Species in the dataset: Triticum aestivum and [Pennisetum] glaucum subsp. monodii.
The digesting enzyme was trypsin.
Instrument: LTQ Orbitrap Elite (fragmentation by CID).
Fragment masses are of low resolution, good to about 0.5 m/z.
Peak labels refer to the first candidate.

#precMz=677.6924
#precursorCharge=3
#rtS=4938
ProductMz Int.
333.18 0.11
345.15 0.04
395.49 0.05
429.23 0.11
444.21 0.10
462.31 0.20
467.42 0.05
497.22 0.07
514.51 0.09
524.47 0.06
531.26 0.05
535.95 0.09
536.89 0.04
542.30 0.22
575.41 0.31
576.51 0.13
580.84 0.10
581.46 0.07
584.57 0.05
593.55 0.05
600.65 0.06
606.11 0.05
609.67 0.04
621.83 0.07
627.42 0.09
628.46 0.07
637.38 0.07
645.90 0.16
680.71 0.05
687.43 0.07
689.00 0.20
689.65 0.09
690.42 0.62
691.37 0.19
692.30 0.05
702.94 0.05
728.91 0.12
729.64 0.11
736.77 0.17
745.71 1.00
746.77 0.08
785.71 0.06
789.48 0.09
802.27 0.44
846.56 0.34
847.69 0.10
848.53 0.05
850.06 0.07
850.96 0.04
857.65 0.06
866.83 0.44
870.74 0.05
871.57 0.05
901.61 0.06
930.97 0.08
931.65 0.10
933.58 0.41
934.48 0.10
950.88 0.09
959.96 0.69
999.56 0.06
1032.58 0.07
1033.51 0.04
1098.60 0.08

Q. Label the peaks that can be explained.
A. {"y3": 333.18, "y4": 462.31, "y5": 575.41, "y6": 690.42, "y7": 789.48, "y8": 846.56, "y9": 933.58, "y9^2": 467.42, "y10": 1032.58, "y11^2": 580.84, "y13^2": 689.00, "y14^2": 745.71, "y15^2": 802.27, "y16^2": 866.83, "y17^2": 930.97, "y18^2": 959.96, "b4": 429.23, "b5": 542.30, "b8": 871.57, "b9": 999.56, "b10": 1098.60, "b11^2": 593.55, "b14^2": 728.91, "b15^2": 785.71, "b16^2": 850.06, "y4-H2O": 444.21, "b6-H2O": 637.38, "a6": 627.42, "y5+i": 576.51, "y6+i": 691.37, "y8+i": 847.69, "y9+i": 934.48, "y10+i": 1033.51}

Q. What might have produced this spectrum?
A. IGEELLSEKVSGVDLETGR
Estimated probability: 0.99